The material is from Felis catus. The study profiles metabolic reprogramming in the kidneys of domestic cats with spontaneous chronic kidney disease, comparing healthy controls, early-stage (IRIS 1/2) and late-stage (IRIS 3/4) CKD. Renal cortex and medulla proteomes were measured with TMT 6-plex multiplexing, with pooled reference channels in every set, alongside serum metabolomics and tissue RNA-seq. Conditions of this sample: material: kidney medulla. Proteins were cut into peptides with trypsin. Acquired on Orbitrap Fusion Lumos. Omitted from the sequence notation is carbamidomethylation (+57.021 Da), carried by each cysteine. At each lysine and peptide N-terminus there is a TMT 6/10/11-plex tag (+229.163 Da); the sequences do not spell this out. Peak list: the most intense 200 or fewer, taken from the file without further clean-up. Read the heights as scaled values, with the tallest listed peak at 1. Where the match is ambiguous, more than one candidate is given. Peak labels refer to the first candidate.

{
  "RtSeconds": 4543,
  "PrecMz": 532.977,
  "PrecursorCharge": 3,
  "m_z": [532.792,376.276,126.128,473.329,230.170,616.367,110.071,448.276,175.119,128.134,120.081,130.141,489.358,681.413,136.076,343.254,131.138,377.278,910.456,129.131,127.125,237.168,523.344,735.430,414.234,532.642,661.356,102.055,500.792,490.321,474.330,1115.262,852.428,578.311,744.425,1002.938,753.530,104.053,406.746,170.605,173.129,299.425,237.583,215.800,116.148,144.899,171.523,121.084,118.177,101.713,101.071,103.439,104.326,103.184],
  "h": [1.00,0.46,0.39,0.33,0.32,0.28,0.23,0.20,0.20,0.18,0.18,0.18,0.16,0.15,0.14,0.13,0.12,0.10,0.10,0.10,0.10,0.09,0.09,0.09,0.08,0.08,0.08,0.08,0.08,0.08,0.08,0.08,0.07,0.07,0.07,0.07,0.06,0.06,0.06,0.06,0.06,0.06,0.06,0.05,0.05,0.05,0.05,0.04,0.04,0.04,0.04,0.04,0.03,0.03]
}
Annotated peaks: 101.07: Q immonium; 120.08: F immonium; 121.08: F immonium isotope; 126.13: reporter ion; 127.13: reporter ion; 128.13: reporter ion; 129.13: reporter ion; 130.14: reporter ion; 131.14: reporter ion; 230.17: whole tag; 376.28: y1+; 377.28: y1+ isotope; 448.28: b2+; 523.34: y2+; 616.37: b4+; 681.41: y4+; 735.43: y5-NH3+; 744.43: b5+
Proposed sequence: AFPAQTAGTFK [99%]
Elemental formula: C69[13C]8H119N15[15N]2O19 | Bonds covered: 6 of 10 | Protein: BAR/IMD domain-containing adapter protein 2 (BAIAP2, A0ABI7ZSN9) | Protein positions: 475-485 | Species: Felis catus